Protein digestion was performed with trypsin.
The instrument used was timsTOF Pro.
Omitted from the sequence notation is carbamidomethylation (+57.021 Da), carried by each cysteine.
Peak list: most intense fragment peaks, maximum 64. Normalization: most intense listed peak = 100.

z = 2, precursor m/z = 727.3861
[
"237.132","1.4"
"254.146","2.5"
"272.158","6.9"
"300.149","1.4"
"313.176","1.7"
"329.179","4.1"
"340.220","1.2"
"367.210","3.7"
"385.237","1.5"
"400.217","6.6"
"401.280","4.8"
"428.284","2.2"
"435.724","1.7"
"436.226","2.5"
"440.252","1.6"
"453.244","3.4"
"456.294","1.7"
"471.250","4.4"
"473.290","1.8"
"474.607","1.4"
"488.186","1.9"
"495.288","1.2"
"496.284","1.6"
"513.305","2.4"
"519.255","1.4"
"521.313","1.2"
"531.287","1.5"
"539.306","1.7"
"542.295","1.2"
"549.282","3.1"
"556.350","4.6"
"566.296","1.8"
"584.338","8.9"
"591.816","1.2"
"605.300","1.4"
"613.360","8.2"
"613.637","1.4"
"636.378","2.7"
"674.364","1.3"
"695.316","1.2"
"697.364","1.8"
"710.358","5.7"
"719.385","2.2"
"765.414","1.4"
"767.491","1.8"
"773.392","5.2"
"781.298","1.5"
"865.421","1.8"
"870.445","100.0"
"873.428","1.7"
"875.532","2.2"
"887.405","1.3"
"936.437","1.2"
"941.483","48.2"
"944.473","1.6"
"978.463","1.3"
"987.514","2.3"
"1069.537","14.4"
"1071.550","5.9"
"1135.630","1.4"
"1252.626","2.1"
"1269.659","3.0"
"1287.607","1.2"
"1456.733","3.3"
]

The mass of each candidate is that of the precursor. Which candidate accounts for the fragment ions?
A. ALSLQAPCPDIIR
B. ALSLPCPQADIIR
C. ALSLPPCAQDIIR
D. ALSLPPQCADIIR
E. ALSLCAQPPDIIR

Candidate A. Matched b and y fragment ions: 14 for A, 6 for B, 6 for C, 6 for D and 7 for E.

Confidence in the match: 0.99
Fragment annotation: 401.280 (y3); 613.360 (y5); 773.392 (y6); 870.445 (y7); 435.724 (y7++); 941.483 (y8); 471.250 (y8++); 1069.537 (y9); 591.816 (y10++); 1269.659 (y11); 272.158 (b3); 385.237 (b4); 513.305 (b5); 584.338 (b6); 1252.626 (y11-NH3); 254.146 (b3-H2O); 495.288 (b5-H2O); 496.284 (b5-NH3); 329.179 (internal SLQ); 400.217 (internal SLQA)